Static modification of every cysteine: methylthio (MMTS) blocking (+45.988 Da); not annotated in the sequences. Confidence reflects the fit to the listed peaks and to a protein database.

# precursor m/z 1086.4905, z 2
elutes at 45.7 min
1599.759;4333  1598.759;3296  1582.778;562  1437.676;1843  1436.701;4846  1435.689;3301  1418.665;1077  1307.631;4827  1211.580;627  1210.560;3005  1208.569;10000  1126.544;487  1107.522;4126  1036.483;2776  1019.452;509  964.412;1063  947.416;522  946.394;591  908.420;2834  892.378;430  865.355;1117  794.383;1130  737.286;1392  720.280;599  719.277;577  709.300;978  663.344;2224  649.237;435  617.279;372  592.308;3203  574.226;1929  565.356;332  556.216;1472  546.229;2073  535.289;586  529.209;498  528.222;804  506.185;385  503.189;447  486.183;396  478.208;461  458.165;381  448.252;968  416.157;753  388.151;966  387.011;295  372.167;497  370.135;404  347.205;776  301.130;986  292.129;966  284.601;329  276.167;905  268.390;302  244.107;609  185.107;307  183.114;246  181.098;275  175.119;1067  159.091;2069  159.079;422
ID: ASDGGWYQVTAQNMAGSTATR, near certain, 99%
Modifications: none
Formula: C90H138N28O33S
Monoisotopic mass: 2170.9702 Da
Bonds covered: 17 of 20
Protein match: LOW QUALITY PROTEIN: titin (LOC103524768, A0A3Q0IN52)
Organism: Diaphorina citri
Neutral mass: 2170.966 Da
Residues whose order the peaks leave open: A1-S2, D3-G5
Peak identities:
1599.759;4333 [y15 isotope]  1598.759;3296 [y15]  1582.778;562 [none]  1437.676;1843 [none]  1436.701;4846 [y14 isotope]  1435.689;3301 [y14]  1418.665;1077 [y14-NH3]  1307.631;4827 [y13]  1211.580;627 [none]  1210.560;3005 [none]  1208.569;10000 [y12]  1126.544;487 [none]  1107.522;4126 [y11]  1036.483;2776 [y10]  1019.452;509 [y10-NH3]  964.412;1063 [b9]  947.416;522 [none]  946.394;591 [b9-H2O]  908.420;2834 [y9]  892.378;430 [none]  865.355;1117 [b8]  794.383;1130 [y8]  737.286;1392 [b7]  720.280;599 [none]  719.277;577 [b7-H2O]  709.300;978 [none]  663.344;2224 [y7]  649.237;435 [none]  617.279;372 [none]  592.308;3203 [y6]  574.226;1929 [b6]  565.356;332 [none]  556.216;1472 [b6-H2O]  546.229;2073 [a6]  535.289;586 [y5]  529.209;498 [none]  528.222;804 [none]  506.185;385 [none]  503.189;447 [none]  486.183;396 [none]  478.208;461 [WYQ internal]  458.165;381 [none]  448.252;968 [y4]  416.157;753 [DGGW internal]  388.151;966 [b5]  387.011;295 [none]  372.167;497 [none]  370.135;404 [b5-H2O]  347.205;776 [y3]  301.130;986 [GGW internal]  292.129;966 [YQ internal]  284.601;329 [none]  276.167;905 [y2]  268.390;302 [none]  244.107;609 [GW internal]  185.107;307 [none]  183.114;246 [none]  181.098;275 [none]  175.119;1067 [y1]  159.091;2069 [imm W]  159.079;422 [b2]

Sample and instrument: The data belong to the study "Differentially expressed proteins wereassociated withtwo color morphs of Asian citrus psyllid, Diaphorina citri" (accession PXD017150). Organism(s): Diaphorina citri. Protease used: trypsin. Acquired on Q Exactive.